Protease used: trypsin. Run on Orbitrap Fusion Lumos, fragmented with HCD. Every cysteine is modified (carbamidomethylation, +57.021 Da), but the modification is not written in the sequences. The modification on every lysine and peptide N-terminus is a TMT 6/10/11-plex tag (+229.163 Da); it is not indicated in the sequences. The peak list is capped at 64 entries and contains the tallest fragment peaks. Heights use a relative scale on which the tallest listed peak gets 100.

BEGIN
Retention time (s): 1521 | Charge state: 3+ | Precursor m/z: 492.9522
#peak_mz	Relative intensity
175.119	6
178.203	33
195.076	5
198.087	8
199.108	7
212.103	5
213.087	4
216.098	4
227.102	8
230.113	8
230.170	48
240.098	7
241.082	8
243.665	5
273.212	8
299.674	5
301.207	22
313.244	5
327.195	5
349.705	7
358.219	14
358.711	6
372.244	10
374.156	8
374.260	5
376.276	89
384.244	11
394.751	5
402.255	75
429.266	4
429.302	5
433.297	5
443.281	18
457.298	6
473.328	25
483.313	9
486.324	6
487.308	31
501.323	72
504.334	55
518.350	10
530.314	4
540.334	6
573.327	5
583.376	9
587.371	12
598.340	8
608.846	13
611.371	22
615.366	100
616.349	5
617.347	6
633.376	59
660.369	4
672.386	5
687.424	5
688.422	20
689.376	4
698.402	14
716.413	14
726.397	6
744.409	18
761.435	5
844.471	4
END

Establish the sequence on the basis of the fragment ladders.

The precursor sits at m/z 492.9522 with charge 3+, so the neutral mass is 1475.835 Da.

Take water plus a proton (19.018) as the start and read the y series from the C-terminus:
y1 376.276: +357.258 = K(+229.16)
y2 504.334: +128.058 = Q
y3 633.376: +129.042 = E
y4 761.435: +128.059 = Q
End of the y ladder to MH+: 715.41 = a gap, left open

b ions, from the N-terminus, starting at a proton (1.007):
b1 301.207: +300.200 = A with the terminal +229.16
b2 402.255: +101.048 = T
b3 501.323: +99.068 = V
b4 615.366: +114.043 = N
b5 716.413: +101.047 = T
b6 844.471: +128.058 = Q
Step from the final b ion to the whole peptide (MH+ - H2O): 614.36 = a gap, left open

It matches ATVNTQEQK, which is 1475.835 Da by calculation.

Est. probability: 0.99
Peak identities: 198.09 internal NT-H2O, 212.10 internal TQ-H2O, 216.10 internal NT, 230.11 internal TQ, 230.17 cleaved tag, 273.21 a1, 301.21 b1, 374.26 a2, 376.28 y1, 384.24 b2-H2O, 402.26 b2, 473.33 a3, 483.31 b3-H2O, 486.32 y2-H2O, 487.31 y2-NH3, 501.32 b3, 504.33 y2, 587.37 a4, 598.34 b4-NH3, 615.37 b4, 616.35 y3-NH3, 633.38 y3, 688.42 a5, 698.40 b5-H2O, 716.41 b5, 744.41 y4-NH3, 761.44 y4, 844.47 b6